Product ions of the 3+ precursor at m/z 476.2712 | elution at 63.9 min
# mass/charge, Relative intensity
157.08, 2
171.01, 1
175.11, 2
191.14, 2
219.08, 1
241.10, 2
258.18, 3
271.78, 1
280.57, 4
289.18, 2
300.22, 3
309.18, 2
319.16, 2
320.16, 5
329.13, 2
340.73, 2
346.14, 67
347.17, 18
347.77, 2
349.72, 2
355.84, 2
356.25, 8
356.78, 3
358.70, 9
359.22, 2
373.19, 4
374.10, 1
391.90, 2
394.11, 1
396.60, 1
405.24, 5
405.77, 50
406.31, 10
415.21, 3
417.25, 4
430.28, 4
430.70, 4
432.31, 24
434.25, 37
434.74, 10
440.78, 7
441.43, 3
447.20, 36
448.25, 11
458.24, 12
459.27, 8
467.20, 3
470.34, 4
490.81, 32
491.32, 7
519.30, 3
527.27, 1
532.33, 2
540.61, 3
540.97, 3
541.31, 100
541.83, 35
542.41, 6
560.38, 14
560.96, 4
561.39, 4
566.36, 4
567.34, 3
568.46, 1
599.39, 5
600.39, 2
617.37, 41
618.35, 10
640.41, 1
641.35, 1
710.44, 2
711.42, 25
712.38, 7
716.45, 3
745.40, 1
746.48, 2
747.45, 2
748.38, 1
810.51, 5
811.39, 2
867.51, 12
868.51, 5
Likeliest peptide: [TMTpro]-SFTAVGITGNR - 0.99
Chemical formula: C56[13C]7H104N16[15N]2O19; Error: +1.2 ppm; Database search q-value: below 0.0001; Protein: alanine--glyoxylate transaminase (KY5_6702, A0A291QIU6); Species: Streptomyces formicae; Measured neutral mass: 1425.792 Da; Order not fixed by the main ion series: S1-A4, N10-R11
Fragment matches:
| m/z | ion |
|---|---|
| 289.18 | y2 +NR |
| 346.14 | y3 +G |
| 447.20 | y4 +T |
| 560.38 | y5 +I |
| 617.37 | y6 +G |
| 309.18 | y6 2+ |
| 716.45 | y7 +V |
| 358.70 | y7 2+ |
| 711.42 | b4 |
| 810.51 | b5 +V |
| 405.77 | b5 2+ |
| 867.51 | b6 +G |
| 434.25 | b6 2+ |
| 490.81 | b7 2+ +I |
| 541.31 | b8 2+ +T |
| 329.13 | y3-NH3 |
| 448.25 | y4 isotope |
| 618.35 | y6 isotope |
| 712.38 | b4 isotope |
| 811.39 | b5 isotope |
| 868.51 | b6 isotope |

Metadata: Sample origin: Streptomyces formicae. Recorded for this sample: material: whole-cell biomass; medium: SFM agar; time: 5 days growth. Protease used: trypsin. For these measurements the instrument was Orbitrap Eclipse and fragmentation was done by CID. Expect fragment mass errors of up to 0.5 m/z.